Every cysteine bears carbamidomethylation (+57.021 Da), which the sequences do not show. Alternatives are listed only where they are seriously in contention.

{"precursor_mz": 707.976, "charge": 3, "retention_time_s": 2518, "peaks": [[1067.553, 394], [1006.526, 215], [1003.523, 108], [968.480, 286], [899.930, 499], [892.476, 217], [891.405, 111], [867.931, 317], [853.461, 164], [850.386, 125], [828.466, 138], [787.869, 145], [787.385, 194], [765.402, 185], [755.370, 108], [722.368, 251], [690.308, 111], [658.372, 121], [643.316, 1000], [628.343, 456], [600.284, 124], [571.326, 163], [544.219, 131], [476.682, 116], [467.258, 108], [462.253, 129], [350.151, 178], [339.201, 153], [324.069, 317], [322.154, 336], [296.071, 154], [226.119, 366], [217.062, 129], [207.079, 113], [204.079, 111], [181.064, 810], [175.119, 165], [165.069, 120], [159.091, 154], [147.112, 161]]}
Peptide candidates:
- M[+31.9898]CPQLQQYEM[+15.9949]HGPEGLR - 40%
- something unlisted - 60%
Assignments:
175.119  y1
296.071  a2
324.069  b2
339.201  PQL internal
571.326  y5
628.343  y6
765.402  y7
787.385  y13 2+
867.931  y15-CH4SO 2+
891.405  y15-NH3 2+
899.930  y15 2+

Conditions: The sample was sourced from Homo sapiens. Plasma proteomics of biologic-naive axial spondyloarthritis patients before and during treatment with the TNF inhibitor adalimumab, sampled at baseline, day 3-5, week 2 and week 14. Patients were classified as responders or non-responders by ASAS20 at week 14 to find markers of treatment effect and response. Sample conditions: material: depleted plasma; time: baseline; treatment: none (pre-treatment); clinical group: axial spondyloarthritis, non-responder. Enzymatic digestion was performed using trypsin. What were the spectra measured on? Q Exactive HF.